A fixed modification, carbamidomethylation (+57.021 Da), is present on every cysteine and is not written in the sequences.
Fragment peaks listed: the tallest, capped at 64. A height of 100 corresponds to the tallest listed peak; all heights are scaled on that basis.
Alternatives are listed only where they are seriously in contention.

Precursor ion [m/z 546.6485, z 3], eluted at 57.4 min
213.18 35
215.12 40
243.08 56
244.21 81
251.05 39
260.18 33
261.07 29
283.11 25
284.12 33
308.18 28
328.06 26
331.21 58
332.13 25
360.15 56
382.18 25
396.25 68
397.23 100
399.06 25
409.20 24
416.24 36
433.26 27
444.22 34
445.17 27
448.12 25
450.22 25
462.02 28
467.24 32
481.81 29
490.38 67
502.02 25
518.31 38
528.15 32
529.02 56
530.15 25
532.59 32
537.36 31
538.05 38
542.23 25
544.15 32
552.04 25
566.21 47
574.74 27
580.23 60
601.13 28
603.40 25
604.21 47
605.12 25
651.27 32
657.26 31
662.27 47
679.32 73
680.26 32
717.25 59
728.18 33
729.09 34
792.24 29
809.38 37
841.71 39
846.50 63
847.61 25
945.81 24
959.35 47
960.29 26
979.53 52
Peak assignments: 244.21 y2 | 331.21 y3 | 444.22 y4 | 604.21 y5 | 717.25 y6 | 846.50 y7 | 959.35 y8 | 580.23 b6 | 679.32 b7 | 792.24 b8 | 605.12 y5 13C | 680.26 b7 13C | 847.61 y7 13C | 960.29 y8 13C
Shortlist:
* IPLANAVIELCLSPK 99%
Mods: only the fixed ones
Formula: C74H128N18O21S
Calculated monoisotopic mass: 1636.9222 Da
Error: +0.9 ppm
Cleavages seen: 8 of 14
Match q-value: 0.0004
Protein's organism: Bacillus subtilis
Observed mass: 1636.924 Da
Residues whose order the peaks leave open: I1-A6, P14-K15

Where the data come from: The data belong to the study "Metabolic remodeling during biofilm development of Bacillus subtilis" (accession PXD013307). The sample under study is from Bacillus subtilis subsp. subtilis NCIB 3610 = ATCC 6051 = DSM 10. Sample details: strain: NCIB 3610; material: pellicle biofilm cells; time: 32 h. Enzyme used for proteolysis: trypsin. Ion dissociation was performed by HCD. Fragment tolerance: 0.5 m/z.